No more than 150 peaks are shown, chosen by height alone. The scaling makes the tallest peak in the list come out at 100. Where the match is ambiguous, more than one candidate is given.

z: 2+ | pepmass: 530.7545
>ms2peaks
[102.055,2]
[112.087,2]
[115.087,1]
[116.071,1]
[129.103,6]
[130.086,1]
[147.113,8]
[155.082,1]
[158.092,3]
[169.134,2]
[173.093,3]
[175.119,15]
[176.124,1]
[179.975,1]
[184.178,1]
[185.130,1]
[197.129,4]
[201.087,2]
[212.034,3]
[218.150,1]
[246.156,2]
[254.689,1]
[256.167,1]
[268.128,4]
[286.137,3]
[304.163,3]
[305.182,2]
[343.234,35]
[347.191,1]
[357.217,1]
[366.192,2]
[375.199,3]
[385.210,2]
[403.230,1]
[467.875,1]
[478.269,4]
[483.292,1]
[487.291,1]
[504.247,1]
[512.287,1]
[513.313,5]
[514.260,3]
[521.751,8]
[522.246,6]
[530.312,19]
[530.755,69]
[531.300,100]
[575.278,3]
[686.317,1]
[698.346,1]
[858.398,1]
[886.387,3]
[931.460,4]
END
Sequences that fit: {"EAERAEAER": 0.99}
Mods: none | Calculated mass: 1059.4945 Da | Matched intensity: 37% | Bond coverage: 8 of 8 | Protein: DNA primase (dnaG, P05096) | Residues: 573-581 | Species: Bacillus subtilis
Fragment annotation:
m/z 175.119: y1
m/z 304.163: y2
m/z 375.199: y3
m/z 504.247: y4
m/z 575.278: y5
m/z 366.192: y6(2+)
m/z 931.460: y8
m/z 201.087: b2
m/z 686.317: b6
m/z 886.387: b8
m/z 158.092: y1-NH3
m/z 102.055: a1
m/z 173.093: a2
m/z 858.398: a8
m/z 521.751: p-H2O(2+)
m/z 522.246: p-NH3(2+)
m/z 530.755: p(2+)
m/z 112.087: imm R-NH3
m/z 176.124: y1 isotope

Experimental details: Sample source (organism): Bacillus subtilis subsp. subtilis str. 168. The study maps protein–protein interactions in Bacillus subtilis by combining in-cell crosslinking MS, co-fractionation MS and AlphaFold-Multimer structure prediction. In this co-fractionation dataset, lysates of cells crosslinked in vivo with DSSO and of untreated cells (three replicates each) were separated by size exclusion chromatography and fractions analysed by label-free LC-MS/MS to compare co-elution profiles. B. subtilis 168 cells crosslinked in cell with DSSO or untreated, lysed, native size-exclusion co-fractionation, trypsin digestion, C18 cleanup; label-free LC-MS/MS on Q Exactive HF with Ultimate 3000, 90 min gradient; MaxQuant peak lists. Sample conditions: strain: 168. Digested with trypsin.